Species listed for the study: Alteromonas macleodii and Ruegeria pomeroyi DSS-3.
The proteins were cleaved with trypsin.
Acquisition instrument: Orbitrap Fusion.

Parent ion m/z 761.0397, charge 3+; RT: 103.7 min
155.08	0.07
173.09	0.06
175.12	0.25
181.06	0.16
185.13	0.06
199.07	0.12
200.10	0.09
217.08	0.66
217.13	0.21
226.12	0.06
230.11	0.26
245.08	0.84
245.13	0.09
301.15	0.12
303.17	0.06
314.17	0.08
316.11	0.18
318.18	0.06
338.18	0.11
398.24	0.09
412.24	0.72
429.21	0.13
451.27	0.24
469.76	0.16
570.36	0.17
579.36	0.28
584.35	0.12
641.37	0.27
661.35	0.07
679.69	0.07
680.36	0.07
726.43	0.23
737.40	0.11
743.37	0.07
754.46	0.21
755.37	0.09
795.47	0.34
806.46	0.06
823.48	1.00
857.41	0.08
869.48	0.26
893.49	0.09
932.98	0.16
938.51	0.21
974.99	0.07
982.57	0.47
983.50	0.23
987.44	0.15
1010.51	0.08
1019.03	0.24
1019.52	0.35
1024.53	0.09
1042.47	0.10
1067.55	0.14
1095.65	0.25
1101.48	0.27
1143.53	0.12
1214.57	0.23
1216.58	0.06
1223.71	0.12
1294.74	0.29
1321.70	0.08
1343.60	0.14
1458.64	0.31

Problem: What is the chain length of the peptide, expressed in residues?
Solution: 19 amino acid residues.

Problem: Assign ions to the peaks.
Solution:
- 155.08: int(AT-H2O)
- 173.09: int(AT)
- 175.12: y1
- 217.08: a2
- 217.13: int(PF-CO)
- 230.11: int(ATG)
- 245.08: b2
- 245.13: int(PF)
- 316.11: b3
- 338.18: y2
- 412.24: y6 2+
- 451.27: y3
- 469.76: y7 2+
- 579.36: y4
- 679.69: y17 3+
- 726.43: y5
- 755.37: prec-NH3 3+
- 806.46: y6-NH3
- 823.48: y6
- 932.98: y15 2+
- 938.51: y7
- 974.99: y16-NH3 2+
- 983.50: y16 2+
- 987.44: b9
- 1010.51: y17-NH3 2+
- 1019.03: y17 2+
- 1019.52: y17 2+ M+1
- 1067.55: y8
- 1101.48: b10
- 1214.57: b11
- 1343.60: b12
- 1458.64: b13

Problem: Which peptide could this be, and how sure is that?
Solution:
#1 DEATGERLDNLEDPFKLYR, probability 99%